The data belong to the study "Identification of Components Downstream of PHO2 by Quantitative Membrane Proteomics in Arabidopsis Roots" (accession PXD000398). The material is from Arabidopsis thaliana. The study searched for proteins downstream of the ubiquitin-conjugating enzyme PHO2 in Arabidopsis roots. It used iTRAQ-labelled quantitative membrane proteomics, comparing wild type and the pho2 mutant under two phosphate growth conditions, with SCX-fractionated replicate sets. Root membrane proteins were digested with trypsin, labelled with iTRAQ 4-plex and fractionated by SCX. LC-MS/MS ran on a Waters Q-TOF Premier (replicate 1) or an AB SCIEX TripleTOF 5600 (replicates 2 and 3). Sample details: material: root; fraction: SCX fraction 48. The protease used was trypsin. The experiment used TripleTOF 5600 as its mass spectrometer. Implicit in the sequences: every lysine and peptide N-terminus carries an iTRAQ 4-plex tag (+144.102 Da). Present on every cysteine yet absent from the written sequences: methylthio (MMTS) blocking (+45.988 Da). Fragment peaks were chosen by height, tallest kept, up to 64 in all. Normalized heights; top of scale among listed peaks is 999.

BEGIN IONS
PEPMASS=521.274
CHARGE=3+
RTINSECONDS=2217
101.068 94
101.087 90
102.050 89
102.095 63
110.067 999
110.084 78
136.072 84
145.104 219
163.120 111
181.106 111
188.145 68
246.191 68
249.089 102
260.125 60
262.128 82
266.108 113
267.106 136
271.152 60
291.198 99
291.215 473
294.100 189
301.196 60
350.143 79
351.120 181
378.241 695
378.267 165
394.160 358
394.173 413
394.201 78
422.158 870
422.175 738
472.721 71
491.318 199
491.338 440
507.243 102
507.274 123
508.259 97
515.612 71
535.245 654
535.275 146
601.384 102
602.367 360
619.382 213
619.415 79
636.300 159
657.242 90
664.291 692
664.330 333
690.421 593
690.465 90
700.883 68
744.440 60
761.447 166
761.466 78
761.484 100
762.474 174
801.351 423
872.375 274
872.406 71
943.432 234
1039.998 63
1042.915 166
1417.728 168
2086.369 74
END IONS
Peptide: CGAIEHAAQLSK 50%; or CGALEHAAQISK 50%
These differ only by I and L, which have the same mass.
Peak assignments for the leading candidate: 422.158 [b3]; 378.241 [y2]; 664.291 [b5]; 535.245 [b4]; 690.421 [y5]; 291.215 [y1]; 491.338 [y3]; 801.351 [b6]; 394.173 [a3]; 602.367 [y4-NH3]; 872.375 [b7]; 943.432 [b8]; 619.382 [y4]; 294.100 [b1]; 351.120 [b2]; 636.300 [b11²⁺]; 267.106 [internal-EH]; 266.108 [a1]; 601.384 [y4-H2O]; 761.466 [y6]; 744.440 [y6-NH3]; 301.196 [y4-H2O²⁺]